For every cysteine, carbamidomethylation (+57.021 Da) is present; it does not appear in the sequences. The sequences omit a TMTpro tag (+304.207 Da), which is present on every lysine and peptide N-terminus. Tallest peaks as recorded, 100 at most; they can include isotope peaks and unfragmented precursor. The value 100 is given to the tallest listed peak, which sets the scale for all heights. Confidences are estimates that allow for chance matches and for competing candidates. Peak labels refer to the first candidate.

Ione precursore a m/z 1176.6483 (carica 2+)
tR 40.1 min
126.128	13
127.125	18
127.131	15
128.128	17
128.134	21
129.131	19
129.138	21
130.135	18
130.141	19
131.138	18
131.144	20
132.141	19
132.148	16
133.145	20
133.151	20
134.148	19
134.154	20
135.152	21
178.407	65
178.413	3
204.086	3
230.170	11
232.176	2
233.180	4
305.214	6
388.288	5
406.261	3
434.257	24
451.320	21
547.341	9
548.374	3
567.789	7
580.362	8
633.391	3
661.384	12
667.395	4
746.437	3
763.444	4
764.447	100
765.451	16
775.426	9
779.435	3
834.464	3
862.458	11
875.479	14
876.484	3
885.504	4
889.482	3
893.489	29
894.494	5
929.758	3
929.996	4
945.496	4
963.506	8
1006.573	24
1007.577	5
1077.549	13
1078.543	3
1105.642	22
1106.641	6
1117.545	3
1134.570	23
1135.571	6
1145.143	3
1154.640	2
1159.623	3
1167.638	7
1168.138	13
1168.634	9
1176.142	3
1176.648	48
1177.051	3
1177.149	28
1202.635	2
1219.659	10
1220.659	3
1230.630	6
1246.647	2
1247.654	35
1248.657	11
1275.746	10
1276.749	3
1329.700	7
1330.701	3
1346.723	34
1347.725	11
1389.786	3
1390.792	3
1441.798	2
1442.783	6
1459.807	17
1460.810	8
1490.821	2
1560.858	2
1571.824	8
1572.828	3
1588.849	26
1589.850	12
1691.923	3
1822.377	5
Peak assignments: [(126.13, "reporter ion"), (127.13, "reporter ion"), (127.13, "reporter ion"), (128.13, "reporter ion"), (128.13, "reporter ion"), (129.13, "reporter ion"), (129.14, "reporter ion"), (130.14, "reporter ion"), (130.14, "reporter ion"), (131.14, "reporter ion"), (131.14, "reporter ion"), (132.14, "reporter ion"), (132.15, "reporter ion"), (133.15, "reporter ion"), (133.15, "reporter ion"), (134.15, "reporter ion"), (134.15, "reporter ion"), (135.15, "reporter ion"), (305.21, "tag ion"), (406.26, "a1"), (434.26, "b1"), (451.32, "y1"), (547.34, "b2"), (580.36, "y2"), (633.39, "a3"), (661.38, "b3"), (667.40, "y3"), (746.44, "y4-H2O"), (764.45, "y4"), (765.45, "y4 iso1"), (775.43, "b4"), (834.46, "a5"), (862.46, "b5"), (875.48, "y5-H2O"), (876.48, "y5-H2O iso1"), (893.49, "y5"), (894.49, "y5 iso1"), (945.50, "b6-H2O"), (963.51, "b6"), (1006.57, "y6"), (1007.58, "y6 iso1"), (1077.55, "b7"), (1078.54, "b7 iso1"), (1105.64, "y7"), (1106.64, "y7 iso1"), (1117.55, "b8-NH3"), (1134.57, "b8"), (1135.57, "b8 iso1"), (1167.64, "parent-H2O++"), (1168.14, "parent-NH3++"), (1168.63, "parent-NH3++ iso1"), (1176.65, "parent++"), (1177.15, "parent++ iso1"), (1219.66, "a9"), (1220.66, "a9 iso1"), (1230.63, "b9-NH3"), (1247.65, "b9"), (1248.66, "b9 iso1"), (1275.75, "y9"), (1276.75, "y9 iso1"), (1329.70, "b10-NH3"), (1330.70, "b10-NH3 iso1"), (1346.72, "b10"), (1347.73, "b10 iso1"), (1389.79, "y10"), (1390.79, "y10 iso1"), (1441.80, "b11-H2O"), (1442.78, "b11-NH3"), (1459.81, "b11"), (1460.81, "b11 iso1"), (1560.86, "a12"), (1571.82, "b12-NH3"), (1572.83, "b12-NH3 iso1"), (1588.85, "b12"), (1589.85, "b12 iso1"), (1691.92, "y13")]
Candidates:
1. ELNNSTNGIVIEPSEK [0.99]
PTMs: only the fixed ones
Formula: C89[13C]14H172N22[15N]4O35
Mass error: -0.4 ppm
Bond coverage: 15 of 15
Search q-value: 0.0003

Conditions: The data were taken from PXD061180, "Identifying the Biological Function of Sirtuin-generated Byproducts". Taxon: Homo sapiens. Peptides were produced with trypsin as the protease. The spectra come from Orbitrap Fusion Lumos, and fragmentation was by HCD.